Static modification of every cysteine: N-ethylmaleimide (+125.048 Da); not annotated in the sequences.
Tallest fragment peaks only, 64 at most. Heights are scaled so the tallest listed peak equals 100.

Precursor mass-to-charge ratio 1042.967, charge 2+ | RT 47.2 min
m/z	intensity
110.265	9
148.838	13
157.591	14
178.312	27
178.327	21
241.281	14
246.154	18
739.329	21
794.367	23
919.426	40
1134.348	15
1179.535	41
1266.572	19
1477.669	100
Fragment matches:
1477.669: y13
1179.535: y10
919.426: y8
794.367: y14-H2O 2+
739.329: y13 2+
1266.572: y11
246.154: y2
Top candidate: SSTGFQPNSPYPNSPYDAR 0.90
Molecular formula: C91H129N25O32 | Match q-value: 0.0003 | Source protein: Protein transport protein BOS1 (FGENESH: predicted gene_8.491, A0A0K3CK41) | Taxon: Rhodotorula toruloides | Measured neutral mass: 2083.919 Da | Residues the ladder does not order: S1-Q6, P7-N8, P10-Y11, P12-D17, A18-R19

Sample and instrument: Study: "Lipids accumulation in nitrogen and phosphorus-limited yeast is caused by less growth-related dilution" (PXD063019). Species in the dataset: Yarrowia lipolytica and Rhodotorula toruloides. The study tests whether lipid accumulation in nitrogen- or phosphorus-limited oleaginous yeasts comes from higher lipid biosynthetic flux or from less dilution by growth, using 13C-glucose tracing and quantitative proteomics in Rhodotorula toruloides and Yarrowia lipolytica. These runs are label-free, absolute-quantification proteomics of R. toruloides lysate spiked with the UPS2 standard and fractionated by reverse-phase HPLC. Enzyme used for proteolysis: trypsin. Fragmentation was carried out by HCD.